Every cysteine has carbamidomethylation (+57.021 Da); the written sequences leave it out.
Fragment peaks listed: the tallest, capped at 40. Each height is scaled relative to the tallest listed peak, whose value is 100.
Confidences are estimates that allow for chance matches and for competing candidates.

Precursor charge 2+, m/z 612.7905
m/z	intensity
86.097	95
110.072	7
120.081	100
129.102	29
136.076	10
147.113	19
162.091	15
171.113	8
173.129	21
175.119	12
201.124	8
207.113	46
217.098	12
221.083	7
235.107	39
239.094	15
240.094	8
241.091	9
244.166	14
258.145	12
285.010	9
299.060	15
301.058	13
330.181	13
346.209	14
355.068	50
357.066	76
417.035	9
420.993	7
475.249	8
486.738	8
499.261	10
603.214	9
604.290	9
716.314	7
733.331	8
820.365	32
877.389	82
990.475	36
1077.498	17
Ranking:
1. FSLGSEEEAQK: secure, 99%
Formula: C52H81N13O21
Calculated monoisotopic mass: 1223.5670 Da
Precursor mass error: -0.4 ppm
Share of listed intensity explained: 68%
Bonds covered: 9 of 10
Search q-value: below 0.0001
Protein's organism: Bacillus atrophaeus
Observed mass: 1223.566 Da
Residues the ladder does not order: A9-Q10
Fragment assignments: 86.097: imm. L/I; 120.081: imm. F; 129.102: y1-H2O+; 147.113: y1+; 171.113: internal-LG; 173.129: internal-SL-CO; 201.124: internal-SL; 207.113: a2+; 217.098: b2-H2O+; 235.107: b2+; 258.145: y2-NH3+; 330.181: b3-H2O+; 346.209: y3+; 475.249: y4+; 486.738: y9-H2O++; 604.290: y5+; 716.314: y6-NH3+; 733.331: y6+; 820.365: y7+; 877.389: y8+; 990.475: y9+; 1077.498: y10+

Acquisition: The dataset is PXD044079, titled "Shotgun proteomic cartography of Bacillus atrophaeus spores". Taxon: Bacillus atrophaeus ATCC 9372. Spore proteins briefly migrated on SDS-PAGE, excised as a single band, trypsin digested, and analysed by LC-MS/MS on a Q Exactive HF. Recorded for this sample: strain: ATCC 9372; material: spores; extract: SDS-PAGE single band, trypsin digest. Peptides were produced with trypsin as the protease. What were the spectra measured on? Q Exactive HF.